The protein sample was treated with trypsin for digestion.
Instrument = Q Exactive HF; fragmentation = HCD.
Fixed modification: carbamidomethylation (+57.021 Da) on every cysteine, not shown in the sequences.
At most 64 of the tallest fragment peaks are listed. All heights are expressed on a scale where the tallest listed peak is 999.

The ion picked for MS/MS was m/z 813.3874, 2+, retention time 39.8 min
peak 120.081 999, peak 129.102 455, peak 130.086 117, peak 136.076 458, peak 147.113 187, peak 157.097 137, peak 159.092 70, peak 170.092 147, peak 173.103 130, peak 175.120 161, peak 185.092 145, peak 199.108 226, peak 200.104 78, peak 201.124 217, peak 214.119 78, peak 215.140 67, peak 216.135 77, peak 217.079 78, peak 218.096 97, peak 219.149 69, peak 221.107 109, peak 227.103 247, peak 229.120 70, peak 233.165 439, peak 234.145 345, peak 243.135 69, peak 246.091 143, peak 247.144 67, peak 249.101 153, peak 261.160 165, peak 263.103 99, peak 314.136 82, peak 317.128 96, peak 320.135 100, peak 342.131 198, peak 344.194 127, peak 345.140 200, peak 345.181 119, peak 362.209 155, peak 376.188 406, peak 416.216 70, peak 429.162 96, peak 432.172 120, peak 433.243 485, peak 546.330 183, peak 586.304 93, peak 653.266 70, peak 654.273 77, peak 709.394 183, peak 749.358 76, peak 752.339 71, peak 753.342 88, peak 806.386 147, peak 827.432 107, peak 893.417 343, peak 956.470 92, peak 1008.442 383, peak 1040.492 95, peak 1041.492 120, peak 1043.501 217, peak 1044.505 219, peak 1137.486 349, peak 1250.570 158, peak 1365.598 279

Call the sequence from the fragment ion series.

The 2+ precursor ion, m/z 813.3874, has neutral mass 1624.760 Da.

y ions, from the C-terminus, starting at water plus a proton (19.018):
y1 175.120: +156.102 = R
y? 586.304: +411.184 = a gap that this step does not resolve
y? 749.358: +163.054 = Y
y? 806.386: +57.028 = G
y? 893.417: +87.031 = S
y? 1008.442: +115.025 = D
y? 1137.486: +129.044 = E
y? 1250.570: +113.084 = L/I
y? 1365.598: +115.028 = D
Final y -> MH+: 260.17 = a gap consistent with F + L/I

Take a proton (1.007) as the start and read the b series from the N-terminus:
b2 261.160: +260.153 = a gap consistent with F + L/I
b3 376.188: +115.028 = D

Reading, N- to C-terminus: (260.153 Da)DLEDSGY(411.184 Da)R (unresolved stretches are given as masses). Leu and Ile weigh the same, so both are written L.

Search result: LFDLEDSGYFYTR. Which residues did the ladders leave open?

LF weighs 260.152, for the gap of 260.153.
FYT weighs 411.179, for the gap of 411.184.
Calculated mass 1624.741 Da; observed 1624.760 Da.

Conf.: probable, 90%
Interpreted peaks: 120.081 [imm(F)], 136.076 [imm(Y)], 175.120 [y1], 233.165 [a2], 261.160 [b2], 376.188 [b3], 586.304 [y4], 749.358 [y5], 806.386 [y6], 893.417 [y7], 1008.442 [y8], 1137.486 [y9], 1250.570 [y10], 1365.598 [y11]